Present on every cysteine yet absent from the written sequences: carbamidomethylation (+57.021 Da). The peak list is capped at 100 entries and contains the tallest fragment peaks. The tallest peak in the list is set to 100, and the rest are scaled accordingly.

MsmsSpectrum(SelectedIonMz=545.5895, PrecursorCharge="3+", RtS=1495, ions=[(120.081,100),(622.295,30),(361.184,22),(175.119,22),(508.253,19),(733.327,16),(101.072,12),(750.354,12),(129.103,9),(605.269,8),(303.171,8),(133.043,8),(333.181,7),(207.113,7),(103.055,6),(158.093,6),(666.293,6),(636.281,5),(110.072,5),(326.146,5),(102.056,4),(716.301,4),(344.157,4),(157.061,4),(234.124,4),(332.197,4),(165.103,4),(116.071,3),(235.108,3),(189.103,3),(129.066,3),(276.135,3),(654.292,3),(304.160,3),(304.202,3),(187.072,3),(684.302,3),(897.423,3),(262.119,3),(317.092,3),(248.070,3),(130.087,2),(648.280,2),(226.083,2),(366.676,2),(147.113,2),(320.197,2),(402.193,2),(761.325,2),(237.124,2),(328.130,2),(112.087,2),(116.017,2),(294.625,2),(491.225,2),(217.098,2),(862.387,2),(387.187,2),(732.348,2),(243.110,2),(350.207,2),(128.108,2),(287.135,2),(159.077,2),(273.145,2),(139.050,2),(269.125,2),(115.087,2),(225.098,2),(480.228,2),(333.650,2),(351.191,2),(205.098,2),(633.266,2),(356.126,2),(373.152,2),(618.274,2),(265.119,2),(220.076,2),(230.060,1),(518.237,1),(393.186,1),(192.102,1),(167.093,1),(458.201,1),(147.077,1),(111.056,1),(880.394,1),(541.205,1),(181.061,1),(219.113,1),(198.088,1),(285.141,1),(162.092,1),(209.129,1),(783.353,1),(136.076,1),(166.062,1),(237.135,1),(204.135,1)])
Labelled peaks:
y1	175.119
y2	304.160
y3	361.184
y4	508.253
y5	622.295
y6	750.354
y7	897.423
y1-17	158.093
y2-17	287.135
y3-17	344.157
y4-17	491.225
y5-17	605.269
y6-18	732.348
y6-17	733.327
y6-18(2+)	366.676
y7-17	880.394
int GE-28	159.077
int GE	187.072
int FG	205.098
int SF-28	207.113
int SF-18	217.098
int CS-28	220.076
int CS-18	230.060
int NF-28	234.124
int SF	235.108
int QN	243.110
int CS	248.070
int NF	262.119
int FQ	276.135
imm. Q	101.072
imm. E	102.056
imm. R-17	112.087
imm. F	120.081
imm. C(cam)	133.043
Peptide candidates:
#1 LK[Hex]CSSFQNFGER, probable, 90%
Modified residues: a hexose on K2
Error: +3.7 ppm
Bonds covered: 7 of 11
Protein: Albumin (ALB, P35747)

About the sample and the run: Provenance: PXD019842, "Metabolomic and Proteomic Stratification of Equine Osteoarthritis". Species of origin: Equus caballus. The sample: material: synovial fluid; extract: native (no depletion). Digestion of the proteins employed trypsin. MS used: Q Exactive.